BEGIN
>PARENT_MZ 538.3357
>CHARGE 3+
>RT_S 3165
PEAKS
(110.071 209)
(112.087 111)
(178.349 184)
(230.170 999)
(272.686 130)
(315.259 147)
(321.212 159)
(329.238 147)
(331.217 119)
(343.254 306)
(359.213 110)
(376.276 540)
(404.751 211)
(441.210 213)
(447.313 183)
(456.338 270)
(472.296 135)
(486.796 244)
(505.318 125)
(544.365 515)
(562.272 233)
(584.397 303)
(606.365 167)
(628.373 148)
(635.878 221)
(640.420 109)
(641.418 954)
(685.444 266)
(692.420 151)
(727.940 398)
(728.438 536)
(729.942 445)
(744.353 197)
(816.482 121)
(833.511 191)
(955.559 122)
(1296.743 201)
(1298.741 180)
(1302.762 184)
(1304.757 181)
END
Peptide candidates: {"[TMT6plex]-LIQTMRPPAK[TMT6plex]": "99%"}
Mods: a TMT 6/10/11-plex tag on the N-terminus and a TMT 6/10/11-plex tag on K10; Formula: C67[13C]8H131N17[15N]2O17S; Calculated monoisotopic mass: 1611.9900 Da; Error: -2.9 ppm; Backbone bonds with an ion: 9 of 9; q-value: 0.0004; Residues whose order the peaks leave open: none
Identified fragments:
y1 376.276
y2 447.313
y3 544.365
y3 2+ 272.686
y4 641.418
y4 2+ 321.212
y9 2+ 635.878
b1 343.254
b2 456.338
b3 584.397
b4 685.444
b5 816.482
b6 2+ 486.796
b6-NH3 955.559
a1 315.259
Imm-R-NH3 112.087
cleaved tag 230.170

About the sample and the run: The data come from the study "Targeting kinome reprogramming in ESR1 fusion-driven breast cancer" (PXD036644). The study's record names Homo sapiens and Mus musculus. Experimental condition: material: patient-derived xenograft tumor; clinical group: ER-positive breast cancer; fraction: 04. enzyme=trypsin. Instrument = LTQ Orbitrap; fragmentation = HCD.